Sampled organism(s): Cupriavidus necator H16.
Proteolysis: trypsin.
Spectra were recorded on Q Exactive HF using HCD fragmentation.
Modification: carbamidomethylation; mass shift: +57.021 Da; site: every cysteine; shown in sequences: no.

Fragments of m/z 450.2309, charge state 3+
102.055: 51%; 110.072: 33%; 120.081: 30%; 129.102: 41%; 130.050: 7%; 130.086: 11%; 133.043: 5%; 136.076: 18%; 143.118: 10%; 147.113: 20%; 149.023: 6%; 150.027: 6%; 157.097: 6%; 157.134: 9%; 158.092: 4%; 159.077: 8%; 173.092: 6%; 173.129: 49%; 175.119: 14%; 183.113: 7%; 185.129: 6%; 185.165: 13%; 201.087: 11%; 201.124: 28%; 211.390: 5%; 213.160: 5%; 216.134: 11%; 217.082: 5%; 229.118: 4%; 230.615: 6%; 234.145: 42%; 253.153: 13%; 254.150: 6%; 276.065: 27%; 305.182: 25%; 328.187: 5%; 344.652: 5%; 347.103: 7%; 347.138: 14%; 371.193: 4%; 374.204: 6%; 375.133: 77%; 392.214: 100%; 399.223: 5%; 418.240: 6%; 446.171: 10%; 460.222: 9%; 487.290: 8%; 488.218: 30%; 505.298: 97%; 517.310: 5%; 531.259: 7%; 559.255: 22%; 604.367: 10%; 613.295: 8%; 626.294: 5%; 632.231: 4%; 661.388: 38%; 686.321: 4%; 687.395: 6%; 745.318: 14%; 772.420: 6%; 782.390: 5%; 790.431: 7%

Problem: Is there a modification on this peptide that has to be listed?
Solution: No reportable modification.

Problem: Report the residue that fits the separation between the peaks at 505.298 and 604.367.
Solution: Observed 99.069, residue mass 99.068, matched to valine (V).

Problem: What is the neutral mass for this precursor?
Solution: From (m/z − 1.00728) × 3 we get 1347.671 Da.

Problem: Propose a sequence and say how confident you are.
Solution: CDVIAEGVISASK [confident, 99%]

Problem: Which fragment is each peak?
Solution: 392.214 [y4]; 505.298 [y5]; 375.133 [b3]; 102.055 [imm(E)]; 173.129 [int. IS-CO]; 234.145 [y2]; 129.102 [y1-H2O]; 661.388 [y7]; 488.218 [b4]; 201.124 [int. IS]; 276.065 [b2]; 305.182 [y3]; 559.255 [b5]; 147.113 [y1]; 745.318 [b7]; 347.138 [a3]; 185.165 [int. VI-CO]; 253.153 [y5 2+]; 216.134 [y2-H2O]; 201.087 [int. AE]; 130.086 [y1-NH3]; 604.367 [y6]; 157.134 [int. IA-CO]; 460.222 [a4]; 487.290 [y5-H2O]; 159.077 [int. SA]; 531.259 [a5]; 183.113 [int. IS-H2O]; 790.431 [y8]; 173.092 [int. AE-CO]; 374.204 [y4-H2O]; 185.129 [int. IA]; 157.097 [int. GV]; 772.420 [y8-H2O]; 133.043 [a1]; 213.160 [int. VI]; 328.187 [int. DVI]; 399.223 [int. DVIA]; 371.193 [int. IAEG]

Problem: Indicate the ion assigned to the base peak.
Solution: It is y4 at m/z 392.214: the last 4 residues (SASK), charge 1+.

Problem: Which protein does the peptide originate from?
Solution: Succinate--CoA ligase [ADP-forming] subunit beta (sucC, Q0KE75), residues 325 to 337.